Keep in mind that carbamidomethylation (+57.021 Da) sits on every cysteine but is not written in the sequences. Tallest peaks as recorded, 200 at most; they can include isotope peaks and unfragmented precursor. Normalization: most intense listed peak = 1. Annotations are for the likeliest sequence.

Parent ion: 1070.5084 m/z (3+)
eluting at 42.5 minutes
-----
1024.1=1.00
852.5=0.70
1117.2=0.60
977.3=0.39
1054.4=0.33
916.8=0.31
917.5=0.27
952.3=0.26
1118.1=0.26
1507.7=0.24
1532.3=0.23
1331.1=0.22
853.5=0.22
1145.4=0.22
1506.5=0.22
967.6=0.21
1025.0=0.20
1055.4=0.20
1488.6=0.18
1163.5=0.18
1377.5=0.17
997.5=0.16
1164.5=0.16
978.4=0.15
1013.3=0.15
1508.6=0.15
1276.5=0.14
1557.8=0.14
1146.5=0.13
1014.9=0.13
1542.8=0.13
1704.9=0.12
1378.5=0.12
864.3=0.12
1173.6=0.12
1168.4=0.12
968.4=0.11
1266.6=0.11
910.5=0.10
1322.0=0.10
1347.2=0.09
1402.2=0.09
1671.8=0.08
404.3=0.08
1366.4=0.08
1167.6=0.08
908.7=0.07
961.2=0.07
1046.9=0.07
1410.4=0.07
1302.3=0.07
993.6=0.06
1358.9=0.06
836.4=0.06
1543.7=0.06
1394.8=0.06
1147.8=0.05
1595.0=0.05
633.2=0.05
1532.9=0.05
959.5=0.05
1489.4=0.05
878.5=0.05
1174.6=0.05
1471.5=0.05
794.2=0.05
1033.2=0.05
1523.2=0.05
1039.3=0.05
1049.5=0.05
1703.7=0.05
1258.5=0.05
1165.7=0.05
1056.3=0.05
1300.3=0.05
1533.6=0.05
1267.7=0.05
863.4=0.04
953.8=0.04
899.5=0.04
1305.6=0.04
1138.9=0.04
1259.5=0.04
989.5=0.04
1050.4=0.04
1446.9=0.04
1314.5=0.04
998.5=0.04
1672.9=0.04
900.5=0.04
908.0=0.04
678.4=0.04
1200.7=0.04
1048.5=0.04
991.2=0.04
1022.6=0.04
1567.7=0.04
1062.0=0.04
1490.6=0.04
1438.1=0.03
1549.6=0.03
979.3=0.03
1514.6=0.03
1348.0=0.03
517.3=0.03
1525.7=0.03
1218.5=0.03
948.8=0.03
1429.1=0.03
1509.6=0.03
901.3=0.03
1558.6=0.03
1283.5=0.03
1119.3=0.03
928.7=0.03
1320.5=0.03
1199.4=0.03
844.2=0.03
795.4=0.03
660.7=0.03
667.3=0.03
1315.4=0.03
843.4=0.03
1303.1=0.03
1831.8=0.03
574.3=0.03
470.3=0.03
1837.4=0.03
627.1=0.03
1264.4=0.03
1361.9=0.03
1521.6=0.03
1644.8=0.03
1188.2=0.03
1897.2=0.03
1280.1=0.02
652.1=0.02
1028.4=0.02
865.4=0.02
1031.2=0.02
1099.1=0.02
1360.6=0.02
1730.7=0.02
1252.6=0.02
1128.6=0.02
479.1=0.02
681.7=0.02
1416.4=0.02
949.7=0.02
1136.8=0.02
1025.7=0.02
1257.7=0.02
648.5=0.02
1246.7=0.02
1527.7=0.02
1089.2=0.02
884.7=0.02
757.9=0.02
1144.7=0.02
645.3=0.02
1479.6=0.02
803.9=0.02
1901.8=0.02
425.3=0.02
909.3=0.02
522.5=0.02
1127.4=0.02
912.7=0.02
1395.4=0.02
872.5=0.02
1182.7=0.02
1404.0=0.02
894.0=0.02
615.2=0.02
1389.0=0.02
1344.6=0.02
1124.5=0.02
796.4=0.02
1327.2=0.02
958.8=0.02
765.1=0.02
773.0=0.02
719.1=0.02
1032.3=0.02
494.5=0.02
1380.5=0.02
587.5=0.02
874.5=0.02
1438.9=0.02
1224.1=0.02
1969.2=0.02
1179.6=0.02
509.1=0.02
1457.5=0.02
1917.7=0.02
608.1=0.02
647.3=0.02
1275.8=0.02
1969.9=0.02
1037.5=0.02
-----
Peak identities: y4 at 404.3, y5 at 517.3, y8 at 910.5, y9 at 997.5, y10 at 1054.4, y11 at 1167.6, y12 at 1314.5, y15 at 1703.7, y15++ at 852.5, y16++ at 916.8, y17++ at 967.6, y18++ at 1024.1, y20++ at 1117.2, y21++ at 1173.6, y23++ at 1266.6, y25++ at 1331.1, b4 at 479.1, b9 at 864.3, b10 at 977.3, b12 at 1163.5, b13 at 1276.5, b14 at 1377.5, b15 at 1506.5, b25++ at 1347.2, b29++ at 1532.3, y18-H2O++ at 1014.9, b12-H2O at 1145.4, b15-H2O at 1488.6, b19-H2O++ or b19-NH3++ at 1013.3, b9 13C at 865.4, b10 13C at 978.4, y9 13C at 998.5, y10 13C at 1055.4, b12-H2O 13C at 1146.5, b12 13C at 1164.5, y12 13C at 1315.4, b14 13C at 1378.5, b15-H2O 13C at 1489.4, b15 13C at 1507.7
What it could be:
1. DYEAAGADAISVLTEPEYFLGSDDYLSAVK | near certain, 99%
Precursor error: +1.8 ppm | Share of listed intensity explained: 52% | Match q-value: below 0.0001 | Measured neutral mass: 3208.503 Da | Order not fixed by the main ion series: D1-A4, G6-A7, D8-A9, S11-V12, P16-Y18, D23-Y25, S27-V29

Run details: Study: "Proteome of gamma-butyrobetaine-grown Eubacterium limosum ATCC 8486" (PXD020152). The sample under study is from Eubacterium limosum. Sample details: strain: ATCC 8486; genome: CP019962.1; material: cells; treatment: gamma-butyrobetaine as growth substrate; dose: 50 mM; medium: defined anaerobic low salt medium. The enzyme used for digestion was trypsin. Instrument | Orbitrap Fusion. Fragment m/z values are accurate only to about 0.5.